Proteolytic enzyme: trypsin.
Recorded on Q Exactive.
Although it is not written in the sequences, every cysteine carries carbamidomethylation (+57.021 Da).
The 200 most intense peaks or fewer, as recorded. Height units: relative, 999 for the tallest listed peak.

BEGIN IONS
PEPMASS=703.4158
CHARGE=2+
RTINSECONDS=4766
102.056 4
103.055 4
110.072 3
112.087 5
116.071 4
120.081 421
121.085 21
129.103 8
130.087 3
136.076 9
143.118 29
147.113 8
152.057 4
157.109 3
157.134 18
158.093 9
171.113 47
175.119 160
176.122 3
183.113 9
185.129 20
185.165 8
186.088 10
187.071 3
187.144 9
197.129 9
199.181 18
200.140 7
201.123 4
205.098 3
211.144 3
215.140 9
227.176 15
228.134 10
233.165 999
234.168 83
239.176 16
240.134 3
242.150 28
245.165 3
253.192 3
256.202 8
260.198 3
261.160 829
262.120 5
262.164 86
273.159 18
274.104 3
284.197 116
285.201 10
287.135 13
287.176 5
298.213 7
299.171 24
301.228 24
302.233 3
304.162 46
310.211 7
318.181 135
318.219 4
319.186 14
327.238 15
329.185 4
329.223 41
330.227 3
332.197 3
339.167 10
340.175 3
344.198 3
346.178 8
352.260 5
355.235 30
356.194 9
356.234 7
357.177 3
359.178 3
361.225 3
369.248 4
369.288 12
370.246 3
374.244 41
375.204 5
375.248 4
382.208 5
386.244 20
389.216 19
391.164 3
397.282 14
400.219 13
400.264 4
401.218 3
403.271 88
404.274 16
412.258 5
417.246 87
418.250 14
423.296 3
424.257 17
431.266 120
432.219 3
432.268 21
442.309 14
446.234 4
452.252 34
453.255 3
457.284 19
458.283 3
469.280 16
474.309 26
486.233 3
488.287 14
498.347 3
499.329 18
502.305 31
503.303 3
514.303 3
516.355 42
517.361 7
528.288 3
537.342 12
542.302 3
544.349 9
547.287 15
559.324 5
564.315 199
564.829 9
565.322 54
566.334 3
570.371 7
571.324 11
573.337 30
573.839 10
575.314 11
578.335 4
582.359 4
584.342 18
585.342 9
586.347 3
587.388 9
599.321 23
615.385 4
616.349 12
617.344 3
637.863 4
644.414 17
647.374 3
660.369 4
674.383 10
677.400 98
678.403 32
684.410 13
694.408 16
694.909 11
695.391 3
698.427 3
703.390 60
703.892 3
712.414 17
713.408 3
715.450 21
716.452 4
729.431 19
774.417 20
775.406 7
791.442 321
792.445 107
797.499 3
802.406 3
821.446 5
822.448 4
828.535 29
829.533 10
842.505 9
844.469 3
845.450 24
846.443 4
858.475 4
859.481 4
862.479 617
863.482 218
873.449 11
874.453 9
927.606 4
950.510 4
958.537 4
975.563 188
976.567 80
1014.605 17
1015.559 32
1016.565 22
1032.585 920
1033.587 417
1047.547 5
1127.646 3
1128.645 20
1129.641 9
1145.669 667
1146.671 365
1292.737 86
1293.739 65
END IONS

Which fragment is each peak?
immonium E at 102.056; immonium R-NH3 at 112.087; immonium F at 120.081; immonium F M+1 at 121.085; int(LG-CO) at 143.118; y1-H2O at 157.109; int(LA-CO) at 157.134; y1-NH3 at 158.093; int(LG) at 171.113; y1 at 175.119; y1 M+1 at 176.122; int(LA) at 185.129; int(AN) at 186.088; int(NL-CO) at 200.140; int(NL) at 228.134; a2 at 233.165; a2 M+1 at 234.168; int(GLA) at 242.150; b2 at 261.160; b2 M+1 at 262.164; int(LGL) at 284.197; int(LGL) M+1 at 285.201; y2-NH3 at 287.135; int(LAN) at 299.171; y2 at 304.162; int(FLG) at 318.181; int(FLG) M+1 at 319.186; int(LGLA) at 355.235; int(GLAN) at 356.194; int(LGLA) M+1 at 356.234; b3 at 374.244; int(NLF) at 375.204; b3 M+1 at 375.248; y3-NH3 at 400.219; y3-NH3 M+1 at 401.218; a4 at 403.271; a4 M+1 at 404.274; int(LANL) at 412.258; y3 at 417.246; y3 M+1 at 418.250; b4 at 431.266; b4 M+1 at 432.268; int(ANLF) at 446.234; y8++ at 488.287; a5 at 516.355; a5 M+1 at 517.361; b5 at 544.349; y4-NH3 at 547.287; y4 at 564.315; y10-NH3++ at 564.829; y4 M+1 at 565.322; y4 M+2 at 566.334; y10++ at 573.337; y10++ M+1 at 573.839; a6 at 587.388; b6 at 615.385; y11-H2O++ at 637.863; y5-NH3 at 660.369; y5 at 677.400; y5 M+1 at 678.403; prec-H2O++ at 694.408; prec-H2O++ M+1 at 694.909; b7 at 729.431; y6-NH3 at 774.417; y6 at 791.442; y6 M+1 at 792.445; y7-H2O at 844.469; y7-NH3 at 845.450; y7-NH3 M+1 at 846.443; y7 at 862.479; y7 M+1 at 863.482; y8-NH3 at 958.537; y8 at 975.563; y8 M+1 at 976.567; y9-NH3 at 1015.559; y9-NH3 M+1 at 1016.565; y9 at 1032.585; y9 M+1 at 1033.587; y10-NH3 at 1128.645; y10-NH3 M+1 at 1129.641; y10 at 1145.669; y10 M+1 at 1146.671; y11 at 1292.737; y11 M+1 at 1293.739

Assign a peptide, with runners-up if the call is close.
* IFLGLANLFLER: 99%

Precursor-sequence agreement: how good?
Taking 703.4137 as the calculated m/z, the error equals +2.9 ppm.

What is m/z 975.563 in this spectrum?
The ion observed at m/z 975.563 is y8. It represents the last 8 residues (LANLFLER), charge 1+.

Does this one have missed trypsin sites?
None present.

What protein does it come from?
Succinate--CoA ligase [ADP-forming] subunit beta (sucC, Q7N6V5), residues 180 to 191.